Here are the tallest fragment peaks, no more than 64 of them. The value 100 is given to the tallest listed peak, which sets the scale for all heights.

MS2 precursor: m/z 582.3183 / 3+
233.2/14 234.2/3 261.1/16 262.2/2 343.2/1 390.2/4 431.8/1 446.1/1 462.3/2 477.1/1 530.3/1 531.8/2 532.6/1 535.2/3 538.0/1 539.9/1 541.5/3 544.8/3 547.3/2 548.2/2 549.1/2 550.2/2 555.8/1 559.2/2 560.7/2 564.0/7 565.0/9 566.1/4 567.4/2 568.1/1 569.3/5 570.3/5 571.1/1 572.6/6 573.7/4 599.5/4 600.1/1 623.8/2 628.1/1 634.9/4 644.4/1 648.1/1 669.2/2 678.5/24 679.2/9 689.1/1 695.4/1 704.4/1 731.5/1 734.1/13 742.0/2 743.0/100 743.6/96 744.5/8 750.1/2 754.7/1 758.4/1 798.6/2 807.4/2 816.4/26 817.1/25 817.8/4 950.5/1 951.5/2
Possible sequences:
1. IFESAEELYKLQFK 0.90
Modifications: none
Calculated monoisotopic mass: 1743.9083 Da
Share of listed intensity explained: 46%
Bond coverage: 6 of 13
What each peak is:
535.2 → y4
599.5 → y9++
634.9 → y10++
678.5 → y11++
743.0 → y12++
816.4 → y13++
544.8 → y13+++
261.1 → b2
390.2 → b3
734.1 → y12-H2O++
233.2 → a2

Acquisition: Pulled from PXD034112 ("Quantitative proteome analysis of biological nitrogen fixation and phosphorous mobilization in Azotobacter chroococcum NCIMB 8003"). Conditions of this sample: organism: Azotobacter chroococcum; strain: NCIMB 8003; material: cells. For digestion, trypsin was used. Peptides were fragmented with CID and the spectra were recorded on Orbitrap Fusion. Low-resolution MS/MS; allow 0.5 m/z on fragment masses.